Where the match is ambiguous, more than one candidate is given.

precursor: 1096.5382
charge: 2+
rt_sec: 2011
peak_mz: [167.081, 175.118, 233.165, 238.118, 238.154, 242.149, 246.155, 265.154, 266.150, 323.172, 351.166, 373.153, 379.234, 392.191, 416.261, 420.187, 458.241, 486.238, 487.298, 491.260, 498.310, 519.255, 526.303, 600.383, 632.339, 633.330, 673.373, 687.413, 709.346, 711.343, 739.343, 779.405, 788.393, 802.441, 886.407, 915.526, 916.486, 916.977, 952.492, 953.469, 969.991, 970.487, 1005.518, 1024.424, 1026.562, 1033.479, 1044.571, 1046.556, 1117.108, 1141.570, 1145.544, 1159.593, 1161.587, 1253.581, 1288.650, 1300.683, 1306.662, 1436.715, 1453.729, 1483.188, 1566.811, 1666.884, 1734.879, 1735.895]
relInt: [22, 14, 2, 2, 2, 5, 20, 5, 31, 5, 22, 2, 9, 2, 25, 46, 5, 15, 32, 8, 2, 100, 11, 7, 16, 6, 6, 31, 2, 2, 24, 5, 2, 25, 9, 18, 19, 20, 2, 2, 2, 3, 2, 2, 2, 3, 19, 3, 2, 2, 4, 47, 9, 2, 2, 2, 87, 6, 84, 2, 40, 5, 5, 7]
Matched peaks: 1566.811 [y14]; 1141.570 [y11-H2O]; 167.081 [b2-H2O]; 238.118 [b3-H2O]
Match: (ac)-AAAPC(cam)IIFFDELDSLAPSRG - possible, 60% or MAEQDNKEAQEMIGALKER as its M+1 isotope - unlikely, 5%
More than one peptide fits the precursor and some of the fragments.
Precursor neutral mass: 2191.062 Da

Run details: Taxon: Homo sapiens. Sample conditions: run type: fraction series; strain: Jurkat; material: cell lysate; extract: ubiquitinated peptides (COFRADIC enrichment); method: Q Exactive. Fragmentation was carried out by HCD.